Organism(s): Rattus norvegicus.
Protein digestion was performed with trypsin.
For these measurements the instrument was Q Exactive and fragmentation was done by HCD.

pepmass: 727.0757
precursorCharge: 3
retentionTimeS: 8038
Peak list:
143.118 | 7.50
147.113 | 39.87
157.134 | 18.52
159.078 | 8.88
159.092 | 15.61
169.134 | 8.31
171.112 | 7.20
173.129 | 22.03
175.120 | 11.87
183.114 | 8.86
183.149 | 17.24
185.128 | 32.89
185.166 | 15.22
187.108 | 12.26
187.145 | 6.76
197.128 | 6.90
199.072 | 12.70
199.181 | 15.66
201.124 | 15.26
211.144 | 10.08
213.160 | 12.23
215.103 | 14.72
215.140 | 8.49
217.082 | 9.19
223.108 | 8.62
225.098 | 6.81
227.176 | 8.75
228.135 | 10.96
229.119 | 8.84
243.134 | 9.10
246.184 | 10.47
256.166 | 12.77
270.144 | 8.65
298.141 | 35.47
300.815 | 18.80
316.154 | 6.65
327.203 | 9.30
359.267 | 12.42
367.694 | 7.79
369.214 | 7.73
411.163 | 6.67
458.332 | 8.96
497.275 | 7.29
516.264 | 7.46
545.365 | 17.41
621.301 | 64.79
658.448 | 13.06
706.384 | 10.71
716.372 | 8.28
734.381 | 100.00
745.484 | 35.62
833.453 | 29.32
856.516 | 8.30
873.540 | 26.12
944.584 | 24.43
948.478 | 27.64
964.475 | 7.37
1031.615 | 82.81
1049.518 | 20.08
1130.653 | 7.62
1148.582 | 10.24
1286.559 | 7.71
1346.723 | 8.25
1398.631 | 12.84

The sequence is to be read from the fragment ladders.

Precursor m/z 727.0757 at 3+ works out to 2178.205 Da neutral mass.

y fragments, read from the C-terminus, starting with one water and one proton (19.018):
y1 147.113: +128.095 = K
y2 246.184: +99.071 = V
y3 359.267: +113.083 = L/I
y4 458.332: +99.065 = V
y5 545.365: +87.033 = S
y6 658.448: +113.083 = L/I
y7 745.484: +87.036 = S
y8 873.540: +128.056 = Q
y9 944.584: +71.044 = A
y10 1031.615: +87.031 = S
The last y ion falls 1147.60 short of MH+, which corresponds to a gap, left open

From a start of one proton (1.007), the b ions read from the N-terminal end:
b2 225.098: +224.091 = perhaps H + S (order unknown)
b? 411.163: +186.065 = perhaps W, or A + D, or E + G (order unknown)
b? 621.301: +210.138 = perhaps L/I + P (order unknown)
b? 734.381: +113.080 = L/I
b? 833.453: +99.072 = V
b? 948.478: +115.025 = D
b? 1049.518: +101.040 = T
b? 1148.582: +99.064 = V

From these steps alone: [224.091 Da][186.065 Da][210.138 Da]LVDTVSAQSLSVLVK. Read L as L or I.

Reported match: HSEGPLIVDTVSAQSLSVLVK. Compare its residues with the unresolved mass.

224.091: HS, 224.091 by calculation
186.065: EG, 186.064 by calculation
210.138: PL, 210.137 by calculation
Whole peptide: calculated 2178.190 Da, measured 2178.205.

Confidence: 90%
Annotated peaks:
y1	147.113
internal-SA	159.078
internal-TV-CO	173.129
internal-TV-H2O	183.114
internal-PL-CO	183.149
internal-IV-CO	185.166
internal-VS	187.108
internal-SE-H2O	199.072
internal-LI-CO	199.181
internal-TV	201.124
internal-PL	211.144
internal-IV	213.160
internal-VD	215.103
internal-SE	217.082
b2	225.098
internal-LI	227.176
y2	246.184
y3	359.267
b7 2+	367.694
b4	411.163
y4	458.332
b10-H2O 2+	516.264
y5	545.365
b6	621.301
y6	658.448
a7	706.384
b7-H2O	716.372
b7	734.381
y7	745.484
b8	833.453
y8-NH3	856.516
y8	873.540
y9	944.584
b9	948.478
y10	1031.615
b10	1049.518
b11	1148.582